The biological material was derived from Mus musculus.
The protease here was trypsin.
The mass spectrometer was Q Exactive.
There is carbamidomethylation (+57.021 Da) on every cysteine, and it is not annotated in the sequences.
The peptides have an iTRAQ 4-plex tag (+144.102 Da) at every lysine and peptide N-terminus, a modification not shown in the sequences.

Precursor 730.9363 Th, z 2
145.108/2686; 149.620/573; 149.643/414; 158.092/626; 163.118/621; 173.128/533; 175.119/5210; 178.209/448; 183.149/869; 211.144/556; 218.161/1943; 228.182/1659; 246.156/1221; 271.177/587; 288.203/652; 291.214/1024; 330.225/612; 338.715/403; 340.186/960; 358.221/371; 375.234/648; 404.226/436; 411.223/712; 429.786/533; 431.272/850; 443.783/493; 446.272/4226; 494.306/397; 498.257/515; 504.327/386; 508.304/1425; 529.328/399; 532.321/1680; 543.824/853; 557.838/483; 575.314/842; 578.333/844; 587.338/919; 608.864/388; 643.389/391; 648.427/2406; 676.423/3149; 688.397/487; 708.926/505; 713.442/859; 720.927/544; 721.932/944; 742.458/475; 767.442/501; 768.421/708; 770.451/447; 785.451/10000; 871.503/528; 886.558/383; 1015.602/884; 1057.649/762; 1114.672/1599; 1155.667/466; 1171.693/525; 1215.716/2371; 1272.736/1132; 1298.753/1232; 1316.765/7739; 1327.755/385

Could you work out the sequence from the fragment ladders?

With a charge of 2+, the precursor at m/z 730.9363 amounts to 1459.858 Da as a neutral molecule.

Here is the y series, read from the C-terminus and starting from water plus a proton (19.018):
y1 175.119: +156.101 = R
y2 288.203: +113.084 = L/I
y3 375.234: +87.031 = S
y4 446.272: +71.038 = A
y5 575.314: +129.042 = E
y6 688.397: +113.083 = L/I
y7 785.451: +97.054 = P
y8 1057.649: +272.198 = K(+144.10)
y9 1114.672: +57.023 = G
y10 1215.716: +101.044 = T
Remaining mass between the last y ion and MH+: 245.15 = T with the terminal +144.10

From a start of one proton (1.007), the b ions read from the N-terminal end:
b1 246.156: +245.149 = T with the terminal +144.10
b3 404.226: +158.070 = a gap consistent with A + S, or G + T
b4 676.423: +272.197 = K(+144.10)
b6 886.558: +210.135 = a gap consistent with L/I + P
b7 1015.602: +129.044 = E

We match the spectrum to TTGKPIEASIR, calculated mass 1459.860 Da. Caveat: nothing in these steps tells L from I.

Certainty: 99%
Identified fragments:
y7	785.45
y1	175.12
y4	446.27
b4	676.42
whole tag	145.11
a4	648.43
y10	1215.72
a1	218.16
y9	1114.67
b7++	508.30
b1	246.16
int(PIE)	340.19
prec-H2O++	721.93
b9++	587.34
b7	1015.60
int(PI-CO)	183.15
b8++	543.82
int(TGK)	431.27
b9-H2O++	578.33
y5	575.31
y8	1057.65
int(PIEA)	411.22
y7-NH3	768.42
y2	288.20
y3	375.23
y1-NH3	158.09
int(GK)	330.23
y2-NH3	271.18
int(PI)	211.14
int(PIEAS)	498.26
y7-H2O	767.44
b6++	443.78
y6	688.40
y9++	557.84
b9-H2O	1155.67
b3	404.23
y8++	529.33
b6	886.56